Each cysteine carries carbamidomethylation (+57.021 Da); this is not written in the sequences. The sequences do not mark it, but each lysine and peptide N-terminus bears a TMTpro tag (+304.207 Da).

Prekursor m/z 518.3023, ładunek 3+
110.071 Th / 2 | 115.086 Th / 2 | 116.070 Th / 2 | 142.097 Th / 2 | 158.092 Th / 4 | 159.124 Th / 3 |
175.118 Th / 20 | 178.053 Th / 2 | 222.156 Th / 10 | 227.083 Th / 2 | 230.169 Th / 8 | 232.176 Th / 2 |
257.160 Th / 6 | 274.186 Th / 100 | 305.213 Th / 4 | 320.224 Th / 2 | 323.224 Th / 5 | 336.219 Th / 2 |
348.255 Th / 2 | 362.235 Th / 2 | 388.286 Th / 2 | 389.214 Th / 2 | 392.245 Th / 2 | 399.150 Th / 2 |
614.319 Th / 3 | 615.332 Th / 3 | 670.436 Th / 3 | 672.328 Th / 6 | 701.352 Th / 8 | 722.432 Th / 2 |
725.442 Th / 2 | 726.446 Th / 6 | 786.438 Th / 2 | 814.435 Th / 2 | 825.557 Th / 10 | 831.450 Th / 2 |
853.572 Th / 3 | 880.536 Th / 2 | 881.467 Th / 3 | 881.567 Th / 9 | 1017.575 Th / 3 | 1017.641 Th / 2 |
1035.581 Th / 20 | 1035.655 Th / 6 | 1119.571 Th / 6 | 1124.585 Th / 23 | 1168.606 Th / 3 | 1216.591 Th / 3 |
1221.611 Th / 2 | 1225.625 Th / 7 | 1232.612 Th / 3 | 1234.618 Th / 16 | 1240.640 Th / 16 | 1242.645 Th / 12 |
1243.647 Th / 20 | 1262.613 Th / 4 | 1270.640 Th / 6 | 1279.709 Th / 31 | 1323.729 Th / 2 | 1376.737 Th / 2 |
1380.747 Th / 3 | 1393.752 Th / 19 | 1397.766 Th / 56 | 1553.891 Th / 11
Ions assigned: {"158.092": "y1-NH3", "175.118": "y1", "257.160": "y2-NH3", "274.186": "y2", "305.213": "whole tag", "389.214": "y3", "392.245": "b1", "399.150": "internal PGED", "672.328": "y6", "853.572": "a3", "881.567": "b3", "1279.709": "b7"}
Candidates:
1. SGKPGEDVR (very strong)
Modifications: only the fixed ones
Elemental formula: C54[13C]14H115N15[15N]4O21
Calculated monoisotopic mass: 1551.8866 Da
Cleavages seen: 5 of 8
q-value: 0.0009
Precursor neutral mass: 1551.885 Da
Stretches of unproven order: G2-K3, P4-E6

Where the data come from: The analysed material came from Rattus norvegicus. Experimental condition: material: primary neurons. Protein digestion was performed with trypsin. These spectra were measured on Orbitrap Exploris 480. Charge deconvolution was applied to those fragments whose charge was readable.